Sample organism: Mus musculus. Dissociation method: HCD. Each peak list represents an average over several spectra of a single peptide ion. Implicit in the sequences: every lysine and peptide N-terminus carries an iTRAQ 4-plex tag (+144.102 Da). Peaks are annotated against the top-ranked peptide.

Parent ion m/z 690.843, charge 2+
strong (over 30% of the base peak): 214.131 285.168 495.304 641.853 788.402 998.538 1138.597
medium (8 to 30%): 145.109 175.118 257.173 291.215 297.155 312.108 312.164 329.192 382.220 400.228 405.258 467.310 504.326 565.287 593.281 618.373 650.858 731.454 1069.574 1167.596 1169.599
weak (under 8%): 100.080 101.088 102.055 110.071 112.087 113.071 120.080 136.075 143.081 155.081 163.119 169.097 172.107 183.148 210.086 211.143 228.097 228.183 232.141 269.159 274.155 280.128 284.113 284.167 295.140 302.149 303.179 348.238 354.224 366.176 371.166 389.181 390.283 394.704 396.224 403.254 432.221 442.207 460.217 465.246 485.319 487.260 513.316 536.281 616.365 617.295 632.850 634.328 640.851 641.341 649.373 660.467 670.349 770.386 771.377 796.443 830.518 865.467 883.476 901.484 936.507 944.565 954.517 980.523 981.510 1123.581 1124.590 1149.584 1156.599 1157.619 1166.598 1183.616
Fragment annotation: 175.118: y1 +R | 232.141: y2 +G | 329.192: y3 +P | 400.228: y4 +A | 487.260: y5 +S | 634.328: y6 +F | 788.402: y8 +PG | 394.704: y8(2+) | 901.484: y9 +L | 998.538: y10 +P | 1069.574: y11 +A | 312.108: b1 +S(+79.97) | 593.281: b4 +APL | 214.131: y2-18 | 312.164: y3-17 | 770.386: y8-18 | 771.377: y8-17 | 980.523: y10-18 | 981.510: y10-17 | 285.168: b2-98 | 382.220: b3-98 | 495.304: b4-98 | 649.373: b6-98 | 796.443: b7-98 | 883.476: b8-98 | 954.517: b9-98 | 284.113: a1 | 565.287: a4 | 641.853: prec-98(2+) | 155.081: int(PG) | 169.097: int(AP) | 183.148: int(PL-28) | 211.143: int(PL) | 302.149: int(PGF) | 389.181: int(PGFS) | 460.217: int(PGFSA) | 112.087: imm. R-17 | 120.080: imm. F | 145.109: whole tag
Peptide: S(+79.97)APLPGFSAPGR
Chance of being right: 0.99
Monoisotopic mass: 1379.6721 Da | Matched intensity: 62% | Source protein: Heat shock protein beta-6 (Hspb6, Q5EBG6) | Position in protein: 16-27 | Stretches of unproven order: P5-G6